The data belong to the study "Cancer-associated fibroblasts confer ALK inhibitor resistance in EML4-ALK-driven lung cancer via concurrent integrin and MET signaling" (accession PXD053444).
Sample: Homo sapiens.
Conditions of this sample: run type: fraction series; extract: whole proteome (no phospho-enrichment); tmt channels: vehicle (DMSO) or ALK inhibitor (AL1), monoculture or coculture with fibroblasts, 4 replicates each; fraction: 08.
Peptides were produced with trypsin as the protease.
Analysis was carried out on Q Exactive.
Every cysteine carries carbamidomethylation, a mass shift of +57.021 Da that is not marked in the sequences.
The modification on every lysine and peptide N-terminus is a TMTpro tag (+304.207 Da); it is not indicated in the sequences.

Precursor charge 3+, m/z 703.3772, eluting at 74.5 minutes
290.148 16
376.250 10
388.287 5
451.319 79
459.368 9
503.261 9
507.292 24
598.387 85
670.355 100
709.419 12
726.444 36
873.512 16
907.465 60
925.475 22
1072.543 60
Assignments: y1 +K (451.32), y2 +F (598.39), y3 +Q (726.44), y4 +F (873.51), b1 +A (376.25), b2 +M (507.29), b3 +Y (670.36), b6 +PGT (925.48), b7 +F (1072.54), y3-17 (709.42), b6-18 (907.47)
Proposed peptides:
1. AMYPGTFYFQFK: 99%
Mods: only the fixed ones; Precursor error: -0.0 ppm; Explained intensity: 93%; Bonds covered: 9 of 11; Protein match: DNA dC->dU-editing enzyme APOBEC-3C (APOBEC3C, Q9NRW3); Protein positions: 11-22; Measured neutral mass: 2107.110 Da; Residues whose order the peaks leave open: P4-T6